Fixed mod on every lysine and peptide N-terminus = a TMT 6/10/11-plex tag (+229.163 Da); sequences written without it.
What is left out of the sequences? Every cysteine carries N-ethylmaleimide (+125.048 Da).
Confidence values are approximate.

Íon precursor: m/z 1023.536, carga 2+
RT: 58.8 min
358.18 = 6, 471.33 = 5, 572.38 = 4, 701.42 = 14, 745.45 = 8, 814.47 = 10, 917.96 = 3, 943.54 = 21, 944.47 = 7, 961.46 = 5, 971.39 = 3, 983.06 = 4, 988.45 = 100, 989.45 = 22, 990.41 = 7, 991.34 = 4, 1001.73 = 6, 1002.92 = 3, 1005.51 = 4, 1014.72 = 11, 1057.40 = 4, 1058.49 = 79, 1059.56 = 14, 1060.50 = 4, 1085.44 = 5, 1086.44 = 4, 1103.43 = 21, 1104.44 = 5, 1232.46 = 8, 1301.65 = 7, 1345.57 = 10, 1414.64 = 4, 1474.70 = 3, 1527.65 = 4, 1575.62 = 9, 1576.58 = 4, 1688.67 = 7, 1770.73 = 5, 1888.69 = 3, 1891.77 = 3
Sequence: QITELEN(deam)GGEILNETR, 0.98
Formula: C83[13C]4H145N22[15N]O33
Monoisotopic mass: 2045.0480 Da
Share of listed intensity explained: 88%
Bond coverage: 11 of 15
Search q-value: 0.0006
Protein's organism: Mus musculus
Neutral mass: 2045.057 Da
Annotated peaks:
745.45 y6+
988.45 y9+
1103.43 y10+
1232.46 y11+
1345.57 y12+
1474.70 y13+
1575.62 y14+
1688.67 y15+
358.18 b1+
471.33 b2+
572.38 b3+
701.42 b4+
814.47 b5+
943.54 b6+
1058.49 b7+
1301.65 b10+
1414.64 b11+
1527.65 b12+
1770.73 b14+
971.39 y9-NH3+
1085.44 y10-H2O+
1014.72 parent-H2O++
944.47 b6+ 13C
989.45 y9+ 13C
1059.56 b7+ 13C
1104.44 y10+ 13C
1576.58 y14+ 13C

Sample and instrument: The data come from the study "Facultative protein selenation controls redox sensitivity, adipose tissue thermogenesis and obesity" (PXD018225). Sample origin: Mus musculus. Protease for the digest: trypsin. Mass spectrometer LTQ Orbitrap Velos, fragmentation CID. Fragment m/z values are accurate only to about 0.5.